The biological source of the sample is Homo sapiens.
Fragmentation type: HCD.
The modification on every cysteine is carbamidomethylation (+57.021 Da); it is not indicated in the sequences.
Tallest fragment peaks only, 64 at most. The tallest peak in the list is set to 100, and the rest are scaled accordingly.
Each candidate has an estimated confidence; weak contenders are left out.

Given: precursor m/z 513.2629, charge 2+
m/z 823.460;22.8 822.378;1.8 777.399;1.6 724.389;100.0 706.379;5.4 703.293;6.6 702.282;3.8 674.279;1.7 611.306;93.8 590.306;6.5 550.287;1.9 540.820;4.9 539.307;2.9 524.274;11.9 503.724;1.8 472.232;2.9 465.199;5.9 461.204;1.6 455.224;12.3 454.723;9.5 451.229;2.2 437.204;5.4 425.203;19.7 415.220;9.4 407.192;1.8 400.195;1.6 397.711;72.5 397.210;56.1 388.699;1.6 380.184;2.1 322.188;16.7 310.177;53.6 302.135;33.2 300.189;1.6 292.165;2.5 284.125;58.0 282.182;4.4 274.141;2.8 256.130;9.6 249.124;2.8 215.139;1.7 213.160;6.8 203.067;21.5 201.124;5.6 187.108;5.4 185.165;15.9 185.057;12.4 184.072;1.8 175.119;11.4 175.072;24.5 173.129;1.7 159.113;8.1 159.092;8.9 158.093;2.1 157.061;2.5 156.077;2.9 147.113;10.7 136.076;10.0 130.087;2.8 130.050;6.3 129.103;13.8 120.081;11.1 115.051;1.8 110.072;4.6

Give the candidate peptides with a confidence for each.
N[+0.9840]SVISVDYK
Posterior probability: 0.99
Competing matches: -

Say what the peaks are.
129.103 y1-H2O; 130.087 y1-NH3; 136.076 Y immonium; 147.113 y1; 159.113 SV-CO internal; 173.129 IS-CO internal; 175.072 a2; 185.057 b2-H2O; 185.165 VI-CO internal; 187.108 SV internal; 201.124 IS internal; 203.067 b2; 213.160 VI internal; 274.141 a3; 284.125 b3-H2O; 292.165 y2-H2O; 302.135 b3; 310.177 y2; 397.210 b4-H2O; 407.192 y3-H2O; 415.220 b4; 425.203 y3; 465.199 SVDY internal; 524.274 y4; 611.306 y5; 706.379 y6-H2O; 724.389 y6; 823.460 y7

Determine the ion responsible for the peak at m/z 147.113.
The ion at m/z 147.113 is y1, corresponding to the last residue (K), charge 1+.

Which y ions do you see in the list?
y1, y2, y3, y4, y5, y6 and y7.